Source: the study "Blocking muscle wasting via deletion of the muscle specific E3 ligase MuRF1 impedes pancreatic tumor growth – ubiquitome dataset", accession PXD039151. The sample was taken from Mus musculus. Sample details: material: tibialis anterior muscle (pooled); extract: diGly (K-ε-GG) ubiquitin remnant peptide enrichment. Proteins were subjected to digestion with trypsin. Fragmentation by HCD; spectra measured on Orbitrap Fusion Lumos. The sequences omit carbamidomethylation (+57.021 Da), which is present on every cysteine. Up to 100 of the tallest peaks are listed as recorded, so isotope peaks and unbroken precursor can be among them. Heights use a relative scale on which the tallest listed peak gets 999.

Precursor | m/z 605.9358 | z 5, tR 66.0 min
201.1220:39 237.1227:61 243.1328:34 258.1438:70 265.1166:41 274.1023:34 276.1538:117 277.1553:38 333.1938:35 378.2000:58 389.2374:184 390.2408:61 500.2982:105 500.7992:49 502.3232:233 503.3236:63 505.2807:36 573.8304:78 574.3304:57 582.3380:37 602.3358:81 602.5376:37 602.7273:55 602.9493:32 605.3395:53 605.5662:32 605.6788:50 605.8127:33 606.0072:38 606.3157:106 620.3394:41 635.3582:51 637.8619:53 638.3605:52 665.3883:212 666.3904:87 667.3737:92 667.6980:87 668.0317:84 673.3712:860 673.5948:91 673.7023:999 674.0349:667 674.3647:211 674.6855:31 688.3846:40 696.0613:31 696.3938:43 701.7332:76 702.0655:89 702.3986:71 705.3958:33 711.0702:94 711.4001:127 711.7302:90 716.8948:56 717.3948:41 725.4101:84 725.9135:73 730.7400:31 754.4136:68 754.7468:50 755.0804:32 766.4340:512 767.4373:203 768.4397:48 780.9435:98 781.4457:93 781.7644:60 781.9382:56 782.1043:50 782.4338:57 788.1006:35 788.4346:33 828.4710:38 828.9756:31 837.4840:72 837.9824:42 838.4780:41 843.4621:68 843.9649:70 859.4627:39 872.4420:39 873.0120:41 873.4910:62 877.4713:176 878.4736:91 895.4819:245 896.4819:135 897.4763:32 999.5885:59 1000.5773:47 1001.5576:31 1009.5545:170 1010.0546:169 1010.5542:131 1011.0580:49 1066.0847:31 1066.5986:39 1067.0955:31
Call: FGKFIRIHFGATGKLASADIETYLLEK
Estimated probability: 0.99
Modified residues: none; Calculated mass: 3024.6437 Da; Intensity explained: 76%; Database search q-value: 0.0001; Neutral mass: 3024.643 Da
Peaks accounted for: 276.1538 y2 +EK; 389.2374 y3 +L; 502.3232 y4 +L; 665.3883 y5 +Y; 766.4340 y6 +T; 895.4819 y7 +E; 333.1938 b3 +FGK; 999.5885 b8; 500.2982 b8++; 573.8304 b9++ +F; 602.3358 b10++ +G; 637.8619 b11++ +A; 688.3846 b12++ +T; 716.8948 b13++ +G; 780.9435 b14++ +K; 837.4840 b15++ +L; 873.0120 b16++ +A; 582.3380 b16+++; 1009.5545 b19++ +SAD; 673.3712 b19+++; 1066.0847 b20++ +I; 711.0702 b20+++; 258.1438 y2-H2O; 877.4713 y7-H2O; 828.4710 b15-H2O++; 602.5376 p-NH3^5; 237.1227 internal-TY-CO; 243.1328 internal-IE; 265.1166 internal-TY; 274.1023 internal-SAD; 277.1553 internal-YL; 378.2000 internal-TYL; 390.2408 internal-YLL; 500.7992 b8++ iso1; 503.3236 y4 iso1; 574.3304 b9++ iso1; 638.3605 b11++ iso1; 666.3904 y5 iso1; 673.7023 b19+++ iso1; 674.0349 b19+++ iso2; 674.3647 b19+++ iso3; 711.4001 b20+++ iso1; 711.7302 b20+++ iso2; 717.3948 b13++ iso1; 767.4373 y6 iso1; 768.4397 y6 iso2; 781.4457 b14++ iso1; 828.9756 b15-H2O++ iso1; 837.9824 b15++ iso1; 838.4780 b15++ iso2; 878.4736 y7-H2O iso1; 896.4819 y7 iso1; 1010.0546 b19++ iso1; 1010.5542 b19++ iso2; 1011.0580 b19++ iso3